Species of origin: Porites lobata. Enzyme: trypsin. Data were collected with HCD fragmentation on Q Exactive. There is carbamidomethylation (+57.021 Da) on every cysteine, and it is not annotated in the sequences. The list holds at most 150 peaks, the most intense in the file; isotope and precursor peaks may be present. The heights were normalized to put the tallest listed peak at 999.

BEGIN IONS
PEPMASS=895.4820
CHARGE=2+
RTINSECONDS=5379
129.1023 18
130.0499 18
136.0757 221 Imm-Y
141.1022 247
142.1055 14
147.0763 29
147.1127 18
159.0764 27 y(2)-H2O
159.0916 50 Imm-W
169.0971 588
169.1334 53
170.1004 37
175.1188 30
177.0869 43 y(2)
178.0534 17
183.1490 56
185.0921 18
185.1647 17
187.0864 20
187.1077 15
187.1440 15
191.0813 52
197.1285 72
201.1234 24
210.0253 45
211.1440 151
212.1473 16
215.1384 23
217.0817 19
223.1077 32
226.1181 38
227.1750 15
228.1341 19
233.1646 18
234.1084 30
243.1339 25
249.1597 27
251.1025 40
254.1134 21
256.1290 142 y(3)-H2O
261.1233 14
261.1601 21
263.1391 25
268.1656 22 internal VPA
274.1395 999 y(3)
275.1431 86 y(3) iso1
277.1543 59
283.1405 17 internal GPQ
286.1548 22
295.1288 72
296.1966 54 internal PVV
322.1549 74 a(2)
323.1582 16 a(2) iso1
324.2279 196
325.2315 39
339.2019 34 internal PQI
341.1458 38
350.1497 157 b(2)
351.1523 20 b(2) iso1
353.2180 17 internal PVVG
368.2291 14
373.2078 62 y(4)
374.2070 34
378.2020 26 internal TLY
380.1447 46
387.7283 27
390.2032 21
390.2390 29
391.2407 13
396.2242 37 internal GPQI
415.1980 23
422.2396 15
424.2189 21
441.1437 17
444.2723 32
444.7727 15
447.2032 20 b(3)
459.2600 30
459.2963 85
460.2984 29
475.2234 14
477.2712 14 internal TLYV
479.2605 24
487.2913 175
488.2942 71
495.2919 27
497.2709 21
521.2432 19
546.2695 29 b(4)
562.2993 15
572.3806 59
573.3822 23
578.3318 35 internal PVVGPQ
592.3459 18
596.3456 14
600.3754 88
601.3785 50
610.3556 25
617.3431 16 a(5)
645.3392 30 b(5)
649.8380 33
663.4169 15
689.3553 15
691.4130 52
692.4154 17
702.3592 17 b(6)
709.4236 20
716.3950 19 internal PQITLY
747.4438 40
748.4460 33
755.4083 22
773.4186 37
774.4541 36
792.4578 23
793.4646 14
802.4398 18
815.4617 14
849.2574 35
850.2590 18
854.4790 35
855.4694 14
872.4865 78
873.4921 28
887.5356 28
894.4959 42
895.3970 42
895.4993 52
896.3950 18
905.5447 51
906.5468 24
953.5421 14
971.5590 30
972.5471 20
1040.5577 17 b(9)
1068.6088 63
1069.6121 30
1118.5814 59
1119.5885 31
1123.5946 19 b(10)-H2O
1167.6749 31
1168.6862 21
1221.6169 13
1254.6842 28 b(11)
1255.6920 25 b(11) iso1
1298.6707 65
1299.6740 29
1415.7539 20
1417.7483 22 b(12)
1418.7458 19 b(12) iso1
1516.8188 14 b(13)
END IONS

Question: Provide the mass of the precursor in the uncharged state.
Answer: Applying (m/z − 1.00728) × 2 yields 1788.949 Da.

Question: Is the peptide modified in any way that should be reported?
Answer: None to report.

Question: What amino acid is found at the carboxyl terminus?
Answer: Residue: serine (S).

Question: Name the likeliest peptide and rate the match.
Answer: YWPVVGPQITLYVPAS - 0.99

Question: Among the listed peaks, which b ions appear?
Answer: b2, b3, b4, b5, b6, b9, b11, b12 and b13.

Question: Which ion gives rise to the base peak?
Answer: The ion y(3) accounts for m/z 274.1395: the last 3 residues (PAS), charge 1+.